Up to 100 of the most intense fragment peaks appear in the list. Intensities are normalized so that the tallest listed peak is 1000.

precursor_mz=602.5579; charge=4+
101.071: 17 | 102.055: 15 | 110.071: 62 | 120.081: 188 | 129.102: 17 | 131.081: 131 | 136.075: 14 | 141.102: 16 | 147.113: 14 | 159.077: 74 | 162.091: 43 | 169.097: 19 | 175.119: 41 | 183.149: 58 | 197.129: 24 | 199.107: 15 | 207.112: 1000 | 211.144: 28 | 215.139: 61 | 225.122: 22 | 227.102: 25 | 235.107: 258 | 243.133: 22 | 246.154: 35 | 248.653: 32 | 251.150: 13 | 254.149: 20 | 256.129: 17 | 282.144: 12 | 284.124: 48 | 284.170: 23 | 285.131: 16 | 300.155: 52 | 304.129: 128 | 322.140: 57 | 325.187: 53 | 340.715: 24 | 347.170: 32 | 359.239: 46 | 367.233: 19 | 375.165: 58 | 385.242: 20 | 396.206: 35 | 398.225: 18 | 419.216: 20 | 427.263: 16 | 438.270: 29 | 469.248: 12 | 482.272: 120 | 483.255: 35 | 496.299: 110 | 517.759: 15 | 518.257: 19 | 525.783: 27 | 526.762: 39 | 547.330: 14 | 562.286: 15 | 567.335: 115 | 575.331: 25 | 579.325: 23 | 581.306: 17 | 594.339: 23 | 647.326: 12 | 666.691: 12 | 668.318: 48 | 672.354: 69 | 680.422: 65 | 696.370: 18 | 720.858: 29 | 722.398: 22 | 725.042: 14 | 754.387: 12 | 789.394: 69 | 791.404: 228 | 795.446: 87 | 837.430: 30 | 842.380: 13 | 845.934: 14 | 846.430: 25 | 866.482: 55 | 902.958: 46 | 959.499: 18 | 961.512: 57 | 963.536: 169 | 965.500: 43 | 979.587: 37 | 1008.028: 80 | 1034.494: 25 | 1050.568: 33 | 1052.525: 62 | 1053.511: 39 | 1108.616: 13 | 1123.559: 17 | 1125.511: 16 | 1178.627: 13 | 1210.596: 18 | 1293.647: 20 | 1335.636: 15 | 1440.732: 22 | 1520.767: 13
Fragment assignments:
- imm Q, 101.07
- imm H, 110.07
- imm F, 120.08
- int(SA-CO), 131.08
- int(AP-CO), 141.10
- int(SA), 159.08
- int(AP), 169.10
- y1, 175.12
- int(PI-CO), 183.15
- a2, 207.11
- int(PI), 211.14
- b2, 235.11
- y2, 246.15
- y4 2+, 248.65
- int(LH), 251.15
- int(SAP), 256.13
- int(PAD), 284.12
- y5 2+, 284.17
- int(HF), 285.13
- b3-H2O, 304.13
- b3, 322.14
- int(PIN), 325.19
- y6 2+, 340.72
- y3, 359.24
- b4-H2O, 375.17
- y7 2+, 398.23
- int(PINL), 438.27
- y9 2+, 482.27
- y4, 496.30
- y10 2+, 525.78
- y5, 567.34
- int(PINLH), 575.33
- y11-NH3 2+, 581.31
- y12 2+, 647.33
- y18 3+, 672.35
- y6, 680.42
- y13 2+, 720.86
- int(PINLHF), 722.40
- y20 3+, 725.04
- y14 2+, 789.39
- y7, 795.45
- y15-NH3 2+, 837.43
- y15 2+, 845.93
- y15 2+ 13C, 846.43
- y8, 866.48
- y16 2+, 902.96
- y17 2+, 959.50
- y9, 963.54
- y18 2+, 1008.03
- y10, 1050.57
- y11, 1178.63
- y12, 1293.65
- y13, 1440.73
Possible peptides:
- SFSAPINLHFDQSPADLAHLAR 99%
Modifications: none
Error: -2.3 ppm
Share of listed intensity explained: 73%
Bond coverage: 20 of 21
Residues the ladder does not order: S1-F2
Apparently also in the isolation window: ELGLPDSFIGR (2+, m/z 602.32): b2 243.13, b3 300.16, y5 579.33, y7 791.40, y9 961.51

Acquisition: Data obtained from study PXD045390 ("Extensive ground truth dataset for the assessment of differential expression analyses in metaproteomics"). Enzymatic digestion was performed using trypsin. Run on Orbitrap Exploris 480, fragmented with HCD.